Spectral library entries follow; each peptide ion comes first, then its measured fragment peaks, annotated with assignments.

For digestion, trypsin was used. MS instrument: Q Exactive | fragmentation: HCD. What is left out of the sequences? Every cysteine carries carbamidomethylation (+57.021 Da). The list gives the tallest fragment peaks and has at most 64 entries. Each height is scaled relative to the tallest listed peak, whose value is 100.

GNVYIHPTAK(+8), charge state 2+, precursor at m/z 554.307
101.072 28
102.056 15
110.072 54 H immonium
115.050 8
116.071 8
120.081 31
127.051 23
127.087 7
129.067 10
129.103 36
130.087 10
136.076 65 Y immonium
137.104 43
137.117 91 y1-H2O
140.768 7
155.046 13 b2-NH3
155.082 12
155.127 54 y1
172.072 100 b2
172.921 8
175.118 8
178.054 34
185.128 77
187.108 7
200.103 11
201.124 8
210.026 10
215.140 12
226.118 28
226.158 28
235.119 11
266.160 9
268.211 10
271.141 12 b3
282.180 12
298.211 8
327.211 11 y3
368.884 10
369.255 14
387.819 11
406.257 10 y4-H2O
414.215 13 int YIH
417.167 8
424.267 65 y4
440.750 9
449.697 25
465.207 9
496.219 13
498.280 15
531.759 9
538.730 9
561.325 26 y5
770.444 14
837.468 13 y7
Estimated confidence: very high, 99%

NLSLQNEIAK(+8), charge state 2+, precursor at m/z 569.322
101.072 15 Q immonium
102.056 13 E immonium
110.072 27
120.082 35
127.087 3
129.103 20
130.086 4
136.076 45
137.104 9
137.117 29 y1-H2O
138.092 3
141.103 8
143.119 22
147.113 12
155.082 5
155.116 17
155.129 21 y1
159.077 4
167.105 3
171.077 5
171.113 4
173.093 11
173.129 15
175.120 4
178.054 32
180.049 5
183.113 23
185.093 3
185.128 20
185.165 4
187.071 3
199.181 10
200.140 100 a2
201.124 24
207.113 5
211.108 4 b2-NH3
213.087 3
215.140 5
226.165 4 y2
227.176 5
228.134 30 b2
229.119 4
238.141 4
243.110 5
244.165 4
272.160 4
273.963 4
293.114 3
297.156 11 b3-H2O
297.963 23
299.963 4
339.246 3 y3
341.216 4
517.273 3
582.337 8 y5
693.367 4 y6-NH3
694.360 4
710.393 10 y6
751.394 4
823.472 13 y7
910.516 42 y8
911.500 15
1033.562 4
1034.561 4
Estimated confidence: very high, 99%

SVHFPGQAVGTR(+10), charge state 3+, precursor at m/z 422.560
101.072 35 Q immonium
110.072 47 H immonium
116.071 42
120.081 68 F immonium
129.103 38
130.087 21
136.076 66
137.104 23
137.117 57
141.103 17
143.082 30
143.118 26
147.113 41
155.118 20
155.129 31
157.134 36
159.113 17 a2
161.092 39
167.104 21
169.134 25
171.113 14
173.129 24
183.113 14
185.128 80 y1
189.087 31
201.123 19
219.117 60
228.909 24
233.133 35
240.134 28
242.160 23
247.112 21
252.180 33
254.187 14
270.146 14
282.182 25
285.135 21
299.171 17 int QAV
306.158 16 b3-H2O
313.188 18
321.673 23
324.167 59 b3
343.197 100 y3
346.179 15
353.219 14
377.188 14 b7 2+
390.242 31
390.751 43
391.211 95
412.256 18
413.179 22
413.728 27
414.176 14
442.266 60 y4
471.236 39 b4
484.285 15
499.326 55
513.303 52 y5
558.361 42
583.358 29
598.395 19
657.430 49
706.424 15
707.442 26
Estimated confidence: very high, 99%